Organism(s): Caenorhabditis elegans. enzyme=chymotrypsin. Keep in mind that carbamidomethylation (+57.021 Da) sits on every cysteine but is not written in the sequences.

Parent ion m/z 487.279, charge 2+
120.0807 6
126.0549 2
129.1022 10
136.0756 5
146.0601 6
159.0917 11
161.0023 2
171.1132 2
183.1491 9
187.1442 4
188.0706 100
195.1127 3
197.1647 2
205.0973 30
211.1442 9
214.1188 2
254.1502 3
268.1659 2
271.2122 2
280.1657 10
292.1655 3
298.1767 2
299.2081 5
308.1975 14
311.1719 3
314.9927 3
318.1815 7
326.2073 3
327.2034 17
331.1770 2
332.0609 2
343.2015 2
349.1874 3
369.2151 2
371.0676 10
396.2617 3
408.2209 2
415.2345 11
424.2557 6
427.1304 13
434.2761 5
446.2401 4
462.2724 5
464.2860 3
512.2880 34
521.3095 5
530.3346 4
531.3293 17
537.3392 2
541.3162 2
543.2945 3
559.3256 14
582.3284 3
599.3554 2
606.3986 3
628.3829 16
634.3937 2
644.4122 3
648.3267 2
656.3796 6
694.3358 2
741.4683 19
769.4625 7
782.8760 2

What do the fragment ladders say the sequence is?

Converting the precursor at m/z 487.279 (2+) to neutral mass gives 972.543 Da.

y ladder (C-terminus first), start = water + proton (19.018):
y1 205.0973: +186.0795 = W
y2 318.1815: +113.0842 = L/I
y3 415.2345: +97.0530 = P
y4 512.2880: +97.0535 = P
Final y -> MH+: 461.26 = a stretch of undetermined residues

b ladder as read from the N-terminus, with a proton (1.007) as the base:
b2 292.1655: +291.1582 = maybe K + Y; order not shown
b3 349.1874: +57.0219 = G
b4 462.2724: +113.0850 = L/I
b5 559.3256: +97.0532 = P
b6 656.3796: +97.0540 = P
b7 769.4625: +113.0829 = L/I
Delta (MH+ - H2O - last b): 186.08 = W

Putting the steps together: (291.1582 Da)GLPPLW. This is not a full sequence. L stands for leucine or isoleucine, which have the same mass.

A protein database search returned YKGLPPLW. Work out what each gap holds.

The gap of 291.1582 is YK, calculated 291.158.
The peptide's calculated mass is 972.543 Da.

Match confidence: very high, 99%
Annotation:
| m/z | ion |
|---|---|
| 136.0756 | imm(Y) |
| 159.0917 | imm(W) |
| 205.0973 | y1 |
| 268.1659 | int. GLP |
| 280.1657 | b5++ |
| 292.1655 | b2 |
| 299.2081 | int. KGL |
| 308.1975 | int. LPP |
| 318.1815 | y2 |
| 331.1770 | b3-H2O |
| 349.1874 | b3 |
| 396.2617 | int. KGLP |
| 415.2345 | y3 |
| 434.2761 | a4 |
| 462.2724 | b4 |
| 512.2880 | y4 |
| 531.3293 | a5 |
| 541.3162 | b5-H2O |
| 559.3256 | b5 |
| 628.3829 | a6 |
| 656.3796 | b6 |
| 741.4683 | a7 |
| 769.4625 | b7 |